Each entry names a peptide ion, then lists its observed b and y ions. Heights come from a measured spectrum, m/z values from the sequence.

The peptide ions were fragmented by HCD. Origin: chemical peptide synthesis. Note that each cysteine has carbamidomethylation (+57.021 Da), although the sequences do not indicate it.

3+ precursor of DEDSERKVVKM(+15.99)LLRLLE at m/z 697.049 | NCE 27
148.060/64 [y1] 245.077/22 [b2]
261.145/20 [y2] 480.225/13 [b8(2+)]
516.318/36 [y8(2+)] 529.759/15 [b9(2+)]
530.330/16 [y4] 565.852/11 [y9(2+)]
593.807/100 [b10(2+)] 643.414/18 [y5]
667.324/22 [b11(2+)] 679.434/13 [y11(2+)]
723.867/24 [b12(2+)] 756.498/31 [y6]
903.533/45 [y7] 915.001/18 [b15(2+)]
923.035/24 [y15(2+)] 959.443/11 [b8]
971.543/16 [b16(2+)] 1058.511/18 [b9]

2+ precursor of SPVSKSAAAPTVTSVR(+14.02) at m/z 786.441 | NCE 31
185.092/17 [b2] 189.135/7 [y1]
284.160/22 [b3] 371.193/19 [b4]
476.283/5 [y4] 499.287/23 [b5]
586.320/9 [b6] 601.349/21 [y12(2+)]
644.865/18 [y13(2+)] 657.357/7 [b7]
728.394/7 [b8] 773.452/67 [y7]
799.431/22 [b9] 844.489/46 [y8]
915.526/54 [y9] 986.563/43 [y10]
1073.595/100 [y11] 1201.690/19 [y12]
1288.722/32 [y13]

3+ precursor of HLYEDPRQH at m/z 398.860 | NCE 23
156.077/3 [y1] 251.150/8 [b2]
269.148/100 [y4(2+)] 414.214/1 [b3]
472.715/2 [y7(2+)] 529.257/1 [y8(2+)]
658.283/33 [b5]

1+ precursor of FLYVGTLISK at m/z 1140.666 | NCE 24
460.313/25 [y4] 561.361/15 [y5]
618.382/53 [y6] 681.361/18 [b6]
717.451/31 [y7] 794.445/100 [b7]
880.514/27 [y8] 907.529/85 [b8]
994.561/34 [b9]

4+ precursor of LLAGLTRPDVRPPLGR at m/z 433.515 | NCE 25
227.175/8 [b2] 397.753/72 [y7(2+)]
478.616/11 [y13(3+)] 502.295/100 [y14(3+)]
539.330/3 [y5] 539.990/28 [y15(3+)]

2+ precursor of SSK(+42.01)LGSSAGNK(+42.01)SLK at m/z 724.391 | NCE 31
147.113/3 [y1] 260.197/2 [y2]
345.177/46 [b3] 347.229/7 [y3]
458.261/5 [b4] 515.282/2 [b5]
517.334/5 [y4] 631.377/3 [y5]
637.359/3 [y12(2+)] 688.399/17 [y6]
759.436/15 [y7] 846.468/21 [y8]
933.500/21 [y9] 990.521/100 [y10]
1103.605/46 [y11]

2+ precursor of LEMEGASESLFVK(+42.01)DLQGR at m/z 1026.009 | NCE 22
175.119/5 [y1] 232.140/55 [y2]
243.134/17 [b2] 360.199/30 [y3]
374.174/5 [b3] 473.283/24 [y4]
503.217/20 [b4] 560.238/3 [b5]
588.310/62 [y5] 631.276/31 [b6]
718.308/15 [b7] 758.416/100 [y6]
839.426/11 [y15(2+)] 847.350/25 [b8]
857.484/64 [y7] 904.946/38 [y16(2+)]
934.382/15 [b9] 969.467/3 [y17(2+)]
1004.552/93 [y8] 1047.466/27 [b10]
1117.636/27 [y9] 1194.535/20 [b11]
1204.668/62 [y10] 1293.603/21 [b12]
1333.711/32 [y11] 1420.743/58 [y12]
1463.709/15 [b13] 1491.780/5 [y13]
1548.802/25 [y14] 1578.736/5 [b14]
1691.820/5 [b15]

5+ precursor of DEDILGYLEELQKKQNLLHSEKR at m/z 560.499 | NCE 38
175.119/100 [y1] 245.077/61 [b2]
303.214/36 [y2] 328.677/27 [y5(2+)]
360.104/79 [b3] 432.257/8 [y3]
473.188/15 [b4] 519.289/44 [y4]
541.321/17 [y13(3+)] 584.336/17 [y14(3+)]
626.860/26 [y10(2+)] 627.350/47 [y15(3+)]
643.293/6 [b6] 656.347/73 [y5]
665.044/23 [y16(3+)] 677.353/6 [b17(3+)]
690.907/23 [y11(2+)] 738.406/16 [y18(3+)]
754.936/11 [y12(2+)] 769.432/34 [y6]
811.478/22 [y13(2+)] 876.000/11 [y14(2+)]
882.516/10 [y7] 940.521/15 [y15(2+)]
996.559/13 [y8] 997.063/12 [y16(2+)]
1124.617/15 [y9] 1252.712/8 [y10]

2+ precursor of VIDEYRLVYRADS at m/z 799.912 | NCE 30
213.160/8 [b2] 221.077/3 [y2]
328.187/4 [b3] 448.215/3 [y4]
457.229/3 [b4] 571.801/33 [y9(2+)]
611.278/6 [y5] 636.323/49 [y10(2+)]
654.359/14 [b10(2+)] 689.878/3 [b11(2+)]
693.836/6 [y11(2+)] 710.347/6 [y6]
747.391/100 [b12(2+)] 776.394/5 [b6]
823.431/8 [y7] 988.546/5 [b8]
1151.609/3 [b9]

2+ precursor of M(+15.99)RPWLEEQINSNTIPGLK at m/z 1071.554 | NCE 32
147.113/5 [y1] 260.197/4 [y2]
304.144/4 [b2] 317.218/4 [y3]
414.271/100 [y4] 527.355/5 [y5]
600.298/1 [b9(2+)] 628.403/1 [y6]
657.319/1 [b10(2+)] 700.360/3 [b5]
700.835/3 [b11(2+)] 808.380/5 [b13(2+)]
829.403/2 [b6] 943.521/2 [y9]
958.445/3 [b7] 1086.504/4 [b8]
1199.588/6 [b9] 1313.631/4 [b10]
1615.753/3 [b13] 1728.837/9 [b14]

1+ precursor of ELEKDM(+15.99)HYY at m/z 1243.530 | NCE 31
243.134/17 [b2] 345.145/24 [y2]
372.177/10 [b3] 482.203/100 [y3]
615.298/59 [b5] 629.239/42 [y4]
744.266/34 [y5] 762.334/32 [b6]
872.361/39 [y6] 899.393/53 [b7]
1001.403/17 [y7] 1062.456/61 [b8]